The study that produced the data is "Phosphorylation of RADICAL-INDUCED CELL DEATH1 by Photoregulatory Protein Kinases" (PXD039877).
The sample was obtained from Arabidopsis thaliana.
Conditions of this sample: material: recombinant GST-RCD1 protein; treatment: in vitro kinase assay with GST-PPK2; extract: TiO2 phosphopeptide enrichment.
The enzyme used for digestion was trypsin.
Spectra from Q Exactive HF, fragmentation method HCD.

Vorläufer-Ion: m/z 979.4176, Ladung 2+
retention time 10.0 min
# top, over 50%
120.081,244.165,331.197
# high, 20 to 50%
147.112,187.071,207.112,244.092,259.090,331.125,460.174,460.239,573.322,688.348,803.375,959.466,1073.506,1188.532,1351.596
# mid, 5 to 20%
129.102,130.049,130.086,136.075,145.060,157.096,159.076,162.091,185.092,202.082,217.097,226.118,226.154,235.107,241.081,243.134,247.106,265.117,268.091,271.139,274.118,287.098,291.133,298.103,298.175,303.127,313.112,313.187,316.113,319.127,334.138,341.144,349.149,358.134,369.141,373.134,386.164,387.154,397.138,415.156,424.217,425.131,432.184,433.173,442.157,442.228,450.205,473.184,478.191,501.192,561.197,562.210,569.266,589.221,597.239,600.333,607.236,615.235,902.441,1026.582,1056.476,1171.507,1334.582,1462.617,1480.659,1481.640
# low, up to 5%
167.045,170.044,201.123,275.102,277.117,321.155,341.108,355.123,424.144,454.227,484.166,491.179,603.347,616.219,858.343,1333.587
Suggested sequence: FSGGEEYDNGVDDIESPK (prob. 0.99)
Mods: none; Molecular formula: C83H120N20O35; Calculated monoisotopic mass: 1956.8225 Da; Precursor error: -0.9 ppm; Share of listed intensity explained: 75%; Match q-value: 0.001; Measured neutral mass: 1956.821 Da; Peptide ends: one end was not made by the enzyme; Residues the ladder does not order: F1-S2
Fragment ions:
120.081 → immonium F
129.102 → y1-H2O
130.086 → y1-NH3
136.075 → immonium Y
145.060 → SG internal
147.112 → y1
157.096 → GV internal
159.076 → GE-CO internal
185.092 → SP internal
187.071 → GE internal
202.082 → SGG internal
207.112 → a2
217.097 → b2-H2O
226.154 → y2-H2O
235.107 → b2
241.081 → EE-H2O internal
243.134 → IE internal
244.092 → GGE internal
244.165 → y2
259.090 → EE internal
271.139 → NGV internal
274.118 → b3-H2O
287.098 → DNG internal
298.103 → GEE-H2O internal
313.187 → y3-H2O
316.113 → GEE internal
321.155 → a4
331.125 → SGGE internal
331.197 → y3
349.149 → b4
373.134 → GGEE internal
386.164 → DNGV internal
442.228 → y4-H2O
460.239 → y4
473.184 → DDIE internal
478.191 → b5
573.322 → y5
589.221 → b6-H2O
607.236 → b6
688.348 → y6
803.375 → y7
902.441 → y8
959.466 → y9
1056.476 → y10-NH3
1073.506 → y10
1171.507 → y11-NH3
1188.532 → y11
1333.587 → y12-H2O
1334.582 → y12-NH3
1351.596 → y12
1462.617 → y13-H2O